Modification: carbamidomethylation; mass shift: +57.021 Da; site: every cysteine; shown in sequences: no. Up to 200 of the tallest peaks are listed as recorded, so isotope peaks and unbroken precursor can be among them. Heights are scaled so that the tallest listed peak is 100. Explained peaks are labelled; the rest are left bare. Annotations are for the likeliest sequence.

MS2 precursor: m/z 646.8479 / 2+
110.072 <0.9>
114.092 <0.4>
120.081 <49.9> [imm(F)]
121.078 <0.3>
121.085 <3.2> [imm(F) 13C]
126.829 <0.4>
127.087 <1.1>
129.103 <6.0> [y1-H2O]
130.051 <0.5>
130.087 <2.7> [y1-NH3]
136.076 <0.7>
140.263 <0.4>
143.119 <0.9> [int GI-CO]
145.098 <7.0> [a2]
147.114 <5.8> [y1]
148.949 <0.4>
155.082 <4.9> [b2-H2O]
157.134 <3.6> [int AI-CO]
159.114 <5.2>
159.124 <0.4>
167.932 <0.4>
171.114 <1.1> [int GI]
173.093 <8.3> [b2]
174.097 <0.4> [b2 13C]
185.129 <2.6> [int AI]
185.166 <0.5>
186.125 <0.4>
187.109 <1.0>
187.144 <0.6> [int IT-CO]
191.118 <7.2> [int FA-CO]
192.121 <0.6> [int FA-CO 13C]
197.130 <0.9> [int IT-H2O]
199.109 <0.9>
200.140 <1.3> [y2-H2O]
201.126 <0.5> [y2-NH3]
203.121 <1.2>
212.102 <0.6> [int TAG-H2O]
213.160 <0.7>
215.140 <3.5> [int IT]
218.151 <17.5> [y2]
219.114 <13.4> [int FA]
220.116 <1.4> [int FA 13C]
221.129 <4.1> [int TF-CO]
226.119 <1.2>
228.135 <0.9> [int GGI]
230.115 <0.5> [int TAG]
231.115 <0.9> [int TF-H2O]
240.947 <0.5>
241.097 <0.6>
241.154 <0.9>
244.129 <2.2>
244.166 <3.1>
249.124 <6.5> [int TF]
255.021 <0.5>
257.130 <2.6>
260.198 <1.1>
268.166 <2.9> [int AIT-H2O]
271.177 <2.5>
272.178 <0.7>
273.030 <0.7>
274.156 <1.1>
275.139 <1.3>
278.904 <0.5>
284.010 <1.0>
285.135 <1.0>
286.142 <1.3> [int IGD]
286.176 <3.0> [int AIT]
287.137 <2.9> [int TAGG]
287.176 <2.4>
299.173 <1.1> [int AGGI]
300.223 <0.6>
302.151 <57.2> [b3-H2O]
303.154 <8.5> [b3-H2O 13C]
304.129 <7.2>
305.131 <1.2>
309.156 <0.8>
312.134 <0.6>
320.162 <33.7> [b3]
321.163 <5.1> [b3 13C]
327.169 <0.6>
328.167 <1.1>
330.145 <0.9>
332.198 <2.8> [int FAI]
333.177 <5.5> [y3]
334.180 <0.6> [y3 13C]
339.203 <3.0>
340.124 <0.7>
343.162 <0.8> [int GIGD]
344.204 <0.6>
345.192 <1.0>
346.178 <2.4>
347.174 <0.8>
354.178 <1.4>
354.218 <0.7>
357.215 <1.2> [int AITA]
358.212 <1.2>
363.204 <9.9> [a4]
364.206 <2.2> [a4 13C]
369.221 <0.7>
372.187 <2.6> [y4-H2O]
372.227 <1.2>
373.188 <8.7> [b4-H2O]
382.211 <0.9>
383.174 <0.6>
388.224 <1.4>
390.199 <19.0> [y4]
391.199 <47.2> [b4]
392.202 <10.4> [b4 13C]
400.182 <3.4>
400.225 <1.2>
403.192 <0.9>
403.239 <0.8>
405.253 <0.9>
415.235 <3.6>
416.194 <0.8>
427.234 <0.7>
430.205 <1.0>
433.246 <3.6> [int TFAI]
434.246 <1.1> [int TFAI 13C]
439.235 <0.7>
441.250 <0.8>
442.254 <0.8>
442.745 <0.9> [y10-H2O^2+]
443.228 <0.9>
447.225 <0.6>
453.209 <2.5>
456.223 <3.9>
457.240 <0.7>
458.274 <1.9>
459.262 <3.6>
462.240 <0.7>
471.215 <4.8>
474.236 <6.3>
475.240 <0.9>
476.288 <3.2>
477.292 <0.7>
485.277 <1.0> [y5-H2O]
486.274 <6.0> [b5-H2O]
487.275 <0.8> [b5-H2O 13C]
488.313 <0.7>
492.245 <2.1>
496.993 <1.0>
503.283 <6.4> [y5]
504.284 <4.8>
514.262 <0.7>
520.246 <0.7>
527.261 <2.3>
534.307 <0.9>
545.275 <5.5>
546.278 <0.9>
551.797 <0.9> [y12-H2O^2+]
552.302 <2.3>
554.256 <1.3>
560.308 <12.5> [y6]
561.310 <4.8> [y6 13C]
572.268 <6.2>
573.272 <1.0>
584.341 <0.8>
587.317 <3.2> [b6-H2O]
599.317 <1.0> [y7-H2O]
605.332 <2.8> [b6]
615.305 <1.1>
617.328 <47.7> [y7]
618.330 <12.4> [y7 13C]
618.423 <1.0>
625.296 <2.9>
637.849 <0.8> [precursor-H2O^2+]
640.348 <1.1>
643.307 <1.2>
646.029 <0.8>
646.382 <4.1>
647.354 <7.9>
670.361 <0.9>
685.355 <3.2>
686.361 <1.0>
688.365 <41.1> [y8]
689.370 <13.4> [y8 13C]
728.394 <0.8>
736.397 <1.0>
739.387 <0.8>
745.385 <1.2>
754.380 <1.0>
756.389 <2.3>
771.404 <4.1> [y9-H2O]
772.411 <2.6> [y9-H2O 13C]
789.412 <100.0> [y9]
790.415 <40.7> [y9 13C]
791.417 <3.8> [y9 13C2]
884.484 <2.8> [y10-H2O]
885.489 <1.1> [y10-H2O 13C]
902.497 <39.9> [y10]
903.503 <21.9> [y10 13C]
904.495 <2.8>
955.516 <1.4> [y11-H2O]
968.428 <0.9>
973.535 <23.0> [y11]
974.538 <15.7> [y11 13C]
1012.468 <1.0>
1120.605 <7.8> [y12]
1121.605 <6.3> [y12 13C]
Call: ATFAITAGGIGDAK, probability 99%
Modified residues: none; Monoisotopic mass: 1291.6772 Da; Error: +3.1 ppm; Matched intensity: 82%; Source protein: Meiotic recombination protein DMC1/LIM15 homolog (DMC1, Q14565); Position in protein: 326-339; Observed mass: 1291.681 Da; Order not shown by the fragments: A1-T2

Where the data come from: The material is from Homo sapiens. Dissociation method: HCD.